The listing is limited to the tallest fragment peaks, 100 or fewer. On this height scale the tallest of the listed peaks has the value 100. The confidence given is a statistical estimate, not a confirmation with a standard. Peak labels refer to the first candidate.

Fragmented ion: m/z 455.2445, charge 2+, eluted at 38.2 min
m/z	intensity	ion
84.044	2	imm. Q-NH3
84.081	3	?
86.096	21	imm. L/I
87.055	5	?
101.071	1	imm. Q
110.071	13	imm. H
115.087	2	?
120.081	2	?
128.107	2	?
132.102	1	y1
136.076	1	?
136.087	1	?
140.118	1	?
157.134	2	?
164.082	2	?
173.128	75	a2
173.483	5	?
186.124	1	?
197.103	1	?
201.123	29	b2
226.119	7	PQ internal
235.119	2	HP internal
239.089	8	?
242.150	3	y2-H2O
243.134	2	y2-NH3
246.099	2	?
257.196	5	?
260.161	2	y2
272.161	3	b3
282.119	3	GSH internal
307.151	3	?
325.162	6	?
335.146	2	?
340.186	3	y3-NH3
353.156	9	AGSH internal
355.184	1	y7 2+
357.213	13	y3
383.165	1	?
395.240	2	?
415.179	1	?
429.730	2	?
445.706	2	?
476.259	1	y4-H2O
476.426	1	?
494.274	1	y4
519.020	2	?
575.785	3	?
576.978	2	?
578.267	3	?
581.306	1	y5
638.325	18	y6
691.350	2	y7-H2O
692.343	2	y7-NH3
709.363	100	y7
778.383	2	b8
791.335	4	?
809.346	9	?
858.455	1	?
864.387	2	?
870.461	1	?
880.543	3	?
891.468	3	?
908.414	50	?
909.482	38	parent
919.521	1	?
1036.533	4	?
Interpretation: SLAGSHPQL 99%
Modifications: none | Elemental formula: C39H64N12O13 | Organism: Homo sapiens | Observed mass: 908.474 Da

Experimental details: organism=Homo sapiens. Sample details: run type: fraction series; strain: SK-N-MC expressing HLA-A*02:01; material: cells; health: Ewing sarcoma; treatment: untreated; extract: HLA class I peptides (bb7.2 immunoprecipitation); fraction: 5. Keep in mind that nobody digested this sample with a protease before measuring it. Acquisition instrument: Orbitrap Fusion.